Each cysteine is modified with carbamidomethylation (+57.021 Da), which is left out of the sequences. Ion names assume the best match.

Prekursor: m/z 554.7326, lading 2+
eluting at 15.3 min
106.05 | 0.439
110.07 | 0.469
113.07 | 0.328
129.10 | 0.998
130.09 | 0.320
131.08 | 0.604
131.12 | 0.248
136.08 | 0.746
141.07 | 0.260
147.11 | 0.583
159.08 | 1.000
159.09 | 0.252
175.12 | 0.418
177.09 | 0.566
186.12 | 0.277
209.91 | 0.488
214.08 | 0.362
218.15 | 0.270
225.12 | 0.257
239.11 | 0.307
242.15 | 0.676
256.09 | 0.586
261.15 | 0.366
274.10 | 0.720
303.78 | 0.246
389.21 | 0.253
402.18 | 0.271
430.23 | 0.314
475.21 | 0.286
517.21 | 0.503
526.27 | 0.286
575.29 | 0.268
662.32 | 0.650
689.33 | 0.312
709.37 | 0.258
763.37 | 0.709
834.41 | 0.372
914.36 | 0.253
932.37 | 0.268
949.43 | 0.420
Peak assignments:
106.05  y_1
177.09  y_2
242.15  b_2
402.18  b_3
517.21  b_4
932.37  b_9
159.08  y_2-H2O
225.12  b_2-NH3
914.36  b_9-H2O
Peptide matches:
#1 LQCDPSSGSAS	0.99
Elemental formula: C42H69N13O20S
Theoretical neutral mass: 1107.4503 Da
Cleavages seen: 5 of 10
From protein: Neurocalcin homolog isoform X1 (LOC116305731, A0A6P8IWQ5)
Position in protein: 183-193
Observed mass: 1107.451 Da
Specificity: one end was not made by the enzyme

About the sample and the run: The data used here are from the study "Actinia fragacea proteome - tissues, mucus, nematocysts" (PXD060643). Sample source (organism): Actinia fragacea. The sample: extract: SDT buffer protein extract, trypsin digest. Protein digestion was performed with trypsin. Spectra were recorded on Q Exactive HF using HCD fragmentation.